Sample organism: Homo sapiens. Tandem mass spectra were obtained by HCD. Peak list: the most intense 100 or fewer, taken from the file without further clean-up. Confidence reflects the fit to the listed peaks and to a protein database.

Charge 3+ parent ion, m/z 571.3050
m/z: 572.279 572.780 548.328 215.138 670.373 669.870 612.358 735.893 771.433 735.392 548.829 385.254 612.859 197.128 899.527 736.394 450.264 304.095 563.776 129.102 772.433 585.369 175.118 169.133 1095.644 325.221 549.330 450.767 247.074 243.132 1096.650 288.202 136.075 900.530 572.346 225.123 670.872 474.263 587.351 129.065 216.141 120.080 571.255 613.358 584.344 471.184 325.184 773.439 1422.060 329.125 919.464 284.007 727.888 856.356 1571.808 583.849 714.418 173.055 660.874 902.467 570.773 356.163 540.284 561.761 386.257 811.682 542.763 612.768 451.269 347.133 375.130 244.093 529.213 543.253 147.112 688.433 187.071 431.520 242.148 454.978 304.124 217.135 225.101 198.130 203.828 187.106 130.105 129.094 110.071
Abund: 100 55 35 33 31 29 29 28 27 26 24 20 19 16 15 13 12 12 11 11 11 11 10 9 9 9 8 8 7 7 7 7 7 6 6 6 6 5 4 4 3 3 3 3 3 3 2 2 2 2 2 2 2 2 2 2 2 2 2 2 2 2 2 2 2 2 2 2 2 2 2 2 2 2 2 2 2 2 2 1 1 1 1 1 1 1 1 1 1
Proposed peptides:
  EIMDGAPVKGESIPIR, very strong, 99%
Chemical formula: C74H126N20O24S
Monoisotopic mass: 1710.8975 Da
Precursor mass error: -2.5 ppm
Matched intensity: 67%
Source protein: Vacuolar protein sorting-associated protein 26A (VPS26A, O75436)
Protein positions: 234-249
Organism: Homo sapiens
Precursor neutral mass: 1710.893 Da
Stretches of unproven order: E1-I2, P7-V8, S12-I13
Identified fragments: 129.065 internal-GA, 169.133 internal-PV-28, 173.055 internal-DG, 175.118 y1, 187.071 internal-GE, 197.128 internal-PV, 198.130 internal-PV M+1, 215.138 a2, 216.141 a2 M+1, 225.123 b2-18, 243.132 b2, 244.093 internal-DGA, 247.074 internal-MD, 288.202 y2, 304.095 internal-MDG, 325.184 internal-GAPV, 325.221 internal-PVK, 356.163 b3-18, 375.130 internal-MDGA, 385.254 y3, 386.257 y3 M+1, 450.264 y8(2+), 450.767 y8(2+) M+1, 451.269 y8(2+) M+2, 471.184 b4-18, 548.328 y10(2+), 548.829 y10(2+) M+1, 549.330 y10(2+) M+2, 583.849 y11(2+), 585.369 y5, 612.358 y12(2+), 612.859 y12(2+) M+1, 613.358 y12(2+) M+2, 669.870 y13(2+), 670.373 y13(2+) M+1, 670.872 y13(2+) M+2, 714.418 y6, 735.392 y14(2+), 735.893 y14(2+) M+1, 736.394 y14(2+) M+2, 771.433 y7, 772.433 y7 M+1, 773.439 y7 M+2, 899.527 y8, 900.530 y8 M+1, 1095.644 y10, 1096.650 y10 M+1